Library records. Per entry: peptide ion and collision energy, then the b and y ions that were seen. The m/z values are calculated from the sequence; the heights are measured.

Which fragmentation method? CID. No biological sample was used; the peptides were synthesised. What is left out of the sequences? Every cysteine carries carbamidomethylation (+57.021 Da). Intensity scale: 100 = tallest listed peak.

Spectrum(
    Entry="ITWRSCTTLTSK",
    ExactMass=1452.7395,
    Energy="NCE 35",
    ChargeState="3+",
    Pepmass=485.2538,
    masses=np.array([147.113,168.100,215.139,224.642,234.145,275.166,279.163,322.679,325.690,335.193,401.218,402.695,405.705,448.277,449.221,453.219,503.742,527.271,549.324,557.319,560.284,610.808,620.311,644.352,650.372,654.324,670.835,804.382,810.403,897.435,905.430,1006.477,1119.562]),
    heights=np.array([1,1,9,1,1,1,1,1,1,1,1,1,1,3,8,2,1,3,2,1,1,1,100,1,2,1,42,1,1,1,1,1,1]),
    ann=["y1","y3(2+)","b2","y4(2+)","y2","y5(2+)","b4(2+)","b5(2+)","y6(2+)","y3","b3","b6(2+)","y7(2+)","y4","y8(2+)","b7(2+)","b8(2+)","y9(2+)","y5","b4","b9(2+)","b10(2+)","y10(2+)","b5","y6","b11(2+)","y11(2+)","b6","y7","y8","b7","b8","b9"]
)

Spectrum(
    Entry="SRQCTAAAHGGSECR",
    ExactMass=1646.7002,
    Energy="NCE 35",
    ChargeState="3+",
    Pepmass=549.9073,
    masses=np.array([175.119,244.140,317.142,333.137,335.150,352.661,401.667,437.185,464.192,492.227,508.222,520.738,532.230,558.746,592.765,608.246,633.277,638.761,657.286,665.267,702.791,704.314,737.302,775.352,802.326,846.389,873.363]),
    heights=np.array([1,2,1,1,36,2,61,5,1,54,4,18,32,4,6,16,5,2,51,100,3,2,5,17,14,68,3]),
    ann=["y1","b2","b5(2+)","y6(2+)","y2","b6(2+)","y7(2+)","y8(2+)","y3","b9(2+)","y10(2+)","b10(2+)","b4","y11(2+)","b12(2+)","y5","b5","y12(2+)","b13(2+)","y6","y13(2+)","b6","b14(2+)","b7","y7","b8","y8"]
)

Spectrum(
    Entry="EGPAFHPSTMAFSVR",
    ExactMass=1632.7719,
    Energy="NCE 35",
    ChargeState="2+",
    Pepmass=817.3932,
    masses=np.array([274.187,284.124,355.161,361.219,406.210,412.190,498.253,502.230,508.288,563.753,566.782,579.325,639.289,640.316,675.835,680.803,710.365,724.361,730.337,736.341,752.872,811.413,823.373,898.445,924.421,995.498,1055.462,1126.499,1132.557,1273.567,1279.625,1350.662,1360.599,1447.715,1459.667]),
    heights=np.array([1,1,1,1,1,1,1,3,3,1,9,2,32,7,1,2,3,15,1,1,27,2,1,5,1,100,1,2,36,2,5,1,1,1,1]),
    ann=["y2","b3","b4","y3","y7(2+)","b8(2+)","y9(2+)","b5","y4","b11(2+)","y10(2+)","y5","b6","y11(2+)","y12(2+)","b13(2+)","y6","y13(2+)","b14(2+)","b7","y14(2+)","y7","b8","y8","b9","y9","b10","b11","y10","b12","y11","y12","b13","y13","b14"]
)

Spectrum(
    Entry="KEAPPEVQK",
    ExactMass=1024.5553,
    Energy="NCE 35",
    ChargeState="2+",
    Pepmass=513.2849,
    masses=np.array([147.113,252.145,258.145,262.147,275.171,329.182,349.198,374.240,376.203,384.716,426.235,440.232,449.237,503.282,523.287,600.335,652.330,697.388,751.398,768.425,879.457,897.468]),
    heights=np.array([10,2,18,1,8,36,14,39,2,6,18,18,29,10,6,18,27,100,22,98,54,80]),
    ann=["y1","y4(2+)","b2","b5(2+)","y2","b3","y6(2+)","y3","b7(2+)","y7(2+)","b4","b8(2+)","y8(2+)","y4","b5","y5","b6","y6","b7","y7","b8","y8"]
)

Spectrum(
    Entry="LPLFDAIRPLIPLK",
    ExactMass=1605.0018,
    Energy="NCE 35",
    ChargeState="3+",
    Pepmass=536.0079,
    masses=np.array([211.144,260.197,324.228,340.739,357.250,418.789,463.777,470.334,471.297,475.331,510.850,512.303,568.364,568.845,583.418,586.324,625.387,641.898,657.361,673.913,680.471,698.440,730.455,746.966,770.445,836.572,926.546,949.656,1020.693,1023.599,1136.683,1249.767,1282.788,1346.819,1395.872]),
    heights=np.array([11,1,4,1,6,2,6,1,1,1,20,1,26,26,1,4,8,40,1,5,4,81,9,100,1,1,2,1,1,1,3,2,1,1,1]),
    ann=["b2","y2","b3","y6(2+)","y3","y7(2+)","b8(2+)","y4","b4","y8(2+)","y9(2+)","b9(2+)","y10(2+)","b10(2+)","y5","b5","b11(2+)","y11(2+)","b6","b12(2+)","y6","y12(2+)","b13(2+)","y13(2+)","b7","y7","b8","y8","y9","b9","b10","b11","y11","b12","y12"]
)

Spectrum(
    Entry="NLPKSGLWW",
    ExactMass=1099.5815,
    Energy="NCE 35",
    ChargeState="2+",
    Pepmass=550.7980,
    masses=np.array([205.097,228.134,299.171,325.187,355.713,391.176,437.235,448.753,453.282,493.777,504.261,540.314,561.282,597.336,648.314,710.420,776.409,873.462,896.499,986.546]),
    heights=np.array([4,20,1,1,1,3,17,1,1,3,1,1,1,1,1,3,1,100,11,1]),
    ann=["y1","b2","b6(2+)","b3","b7(2+)","y2","y7(2+)","b8(2+)","b4","y8(2+)","y3","b5","y4","b6","y5","b7","y6","y7","b8","y8"]
)

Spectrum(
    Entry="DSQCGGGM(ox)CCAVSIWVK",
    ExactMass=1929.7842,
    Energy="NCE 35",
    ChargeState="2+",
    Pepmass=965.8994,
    masses=np.array([331.125,432.261,491.155,545.345,548.177,605.198,632.377,635.293,662.220,692.315,720.825,731.445,800.841,802.482,809.255,864.870,908.386,962.513,969.286,1122.543,1129.317,1200.354,1269.579,1299.422,1326.600,1383.622,1386.454,1440.643,1499.538,1600.674,1685.618,1784.686]),
    heights=np.array([1,58,6,15,3,3,100,1,3,1,1,21,46,13,9,20,9,1,2,23,4,10,8,71,17,13,9,32,48,7,14,10]),
    ann=["b3","y3","b4","y4","b5","b6","y5","y10(2+)","b7","y12(2+)","y13(2+)","y6","y14(2+)","y7","b8","y15(2+)","y16(2+)","y8","b9","y9","b10","b11","y10","b12","y11","y12","b13","y13","b14","y14","b15","b16"]
)

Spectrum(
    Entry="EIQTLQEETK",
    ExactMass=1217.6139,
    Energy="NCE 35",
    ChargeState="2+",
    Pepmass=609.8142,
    masses=np.array([243.134,248.160,317.656,371.193,374.198,377.203,472.240,488.751,506.246,545.293,585.324,634.304,713.383,747.388,842.425,848.436,971.468,976.495,1072.516,1089.579]),
    heights=np.array([4,8,1,6,1,7,4,38,45,2,10,100,5,29,3,58,4,23,4,1]),
    ann=["b2","y2","y5(2+)","b3","y6(2+)","y3","b4","y8(2+)","y4","y9(2+)","b5","y5","b6","y6","b7","y7","b8","y8","b9","y9"]
)

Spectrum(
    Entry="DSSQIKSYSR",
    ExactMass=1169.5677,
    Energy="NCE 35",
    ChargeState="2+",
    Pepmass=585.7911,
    masses=np.array([175.119,203.066,262.151,290.098,320.674,330.172,377.216,418.157,425.214,441.246,455.219,484.762,512.246,528.278,531.241,640.341,659.336,746.368,753.425,881.484,909.431,968.516,996.463]),
    heights=np.array([4,4,4,2,1,1,1,15,11,4,1,22,64,100,18,75,1,4,39,8,2,4,2]),
    ann=["y1","b2","y2","b3","y5(2+)","b6(2+)","y6(2+)","b4","y3","y7(2+)","b8(2+)","y8(2+)","y4","y9(2+)","b5","y5","b6","b7","y6","y7","b8","y8","b9"]
)

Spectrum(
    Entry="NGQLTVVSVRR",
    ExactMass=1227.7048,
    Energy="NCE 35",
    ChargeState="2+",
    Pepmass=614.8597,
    masses=np.array([172.072,175.119,300.130,331.220,358.232,408.756,413.214,430.288,465.298,514.262,517.320,529.327,557.838,712.399,715.457,799.431,816.505,898.499,929.589,1054.600,1057.648,1114.669]),
    heights=np.array([1,15,47,8,5,10,25,11,33,14,33,22,39,8,21,100,36,2,16,90,3,1]),
    ann=["b2","y1","b3","y2","y6(2+)","y7(2+)","b4","y3","y8(2+)","b5","y4","y9(2+)","y10(2+)","b7","y6","b8","y7","b9","y8","b10","y9","y10"]
)

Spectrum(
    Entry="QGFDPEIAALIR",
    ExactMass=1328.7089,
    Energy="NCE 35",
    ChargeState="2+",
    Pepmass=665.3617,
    masses=np.array([288.203,333.156,393.248,401.287,441.774,448.183,472.324,499.287,543.361,545.235,572.822,601.332,656.445,674.278,785.488,787.362,858.399,882.541,929.436,997.568,1042.520,1144.636,1155.604,1201.658]),
    heights=np.array([4,3,1,6,14,7,7,2,21,1,1,1,100,1,2,2,1,37,1,9,1,3,1,1]),
    ann=["y2","b3","y7(2+)","y3","y8(2+)","b4","y4","y9(2+)","y5","b5","y10(2+)","y11(2+)","y6","b6","y7","b7","b8","y8","b9","y9","b10","y10","b11","y11"]
)

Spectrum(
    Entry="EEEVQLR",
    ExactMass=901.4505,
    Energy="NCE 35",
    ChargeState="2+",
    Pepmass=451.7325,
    masses=np.array([175.119,258.169,259.092,288.203,322.690,387.211,388.135,416.262,487.203,515.330,615.262,644.373,728.346,773.415]),
    heights=np.array([17,1,3,43,6,1,1,100,1,17,1,10,1,1]),
    ann=["y1","y4(2+)","b2","y2","y5(2+)","y6(2+)","b3","y3","b4","y4","b5","y5","b6","y6"]
)